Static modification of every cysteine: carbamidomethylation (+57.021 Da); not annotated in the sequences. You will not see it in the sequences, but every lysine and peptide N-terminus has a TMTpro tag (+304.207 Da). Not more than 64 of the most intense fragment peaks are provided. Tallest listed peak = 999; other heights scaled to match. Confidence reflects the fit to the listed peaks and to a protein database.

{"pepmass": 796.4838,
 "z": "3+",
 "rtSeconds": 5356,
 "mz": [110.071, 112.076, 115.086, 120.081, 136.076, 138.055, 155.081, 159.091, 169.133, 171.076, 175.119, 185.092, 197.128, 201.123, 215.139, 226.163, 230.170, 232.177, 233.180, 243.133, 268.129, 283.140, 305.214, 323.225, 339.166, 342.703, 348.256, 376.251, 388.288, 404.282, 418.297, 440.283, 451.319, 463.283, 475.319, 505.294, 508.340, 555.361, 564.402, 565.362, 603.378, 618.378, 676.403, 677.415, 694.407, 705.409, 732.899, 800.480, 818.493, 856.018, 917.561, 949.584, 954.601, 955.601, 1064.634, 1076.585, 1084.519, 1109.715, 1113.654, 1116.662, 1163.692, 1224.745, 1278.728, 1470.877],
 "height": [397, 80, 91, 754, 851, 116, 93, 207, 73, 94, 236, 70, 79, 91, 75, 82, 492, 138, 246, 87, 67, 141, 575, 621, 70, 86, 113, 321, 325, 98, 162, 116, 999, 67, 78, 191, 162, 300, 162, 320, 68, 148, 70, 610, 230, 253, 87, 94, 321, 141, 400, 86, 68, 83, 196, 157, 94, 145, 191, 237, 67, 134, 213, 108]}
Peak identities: y(1) 451.319, y(1)^2+ 226.163, y(3) 677.415, y(4) 1109.715, y(4)^2+ 555.361, y(5) 1224.745, y(7) 1470.877, b(1) 376.251, b(2) 505.294, b(3) 618.378, b(4) 705.409, b(5) 818.493, b(6) 917.561, b(7) 1064.634, b(8) 1163.692, b(9) 1278.728, b(10)^2+ 856.018, b(5)-H2O 800.480, a(1) 348.256, internal LS 201.123, internal EL-CO 215.139, internal EL 243.133, Imm-F 120.081, whole tag 305.214
Proposed sequence: AELSLVFVDKPEK
Posterior probability: 99%
Elemental formula: C92[13C]21H186N18[15N]6O30; Calculated monoisotopic mass: 2386.4293 Da; Cleavages seen: 11 of 12; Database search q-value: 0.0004; Precursor neutral mass: 2386.430 Da; Stretches of unproven order: P11-E12

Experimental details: Taxon: Homo sapiens. Digested with trypsin. Run on Orbitrap Exploris 480, fragmented with HCD.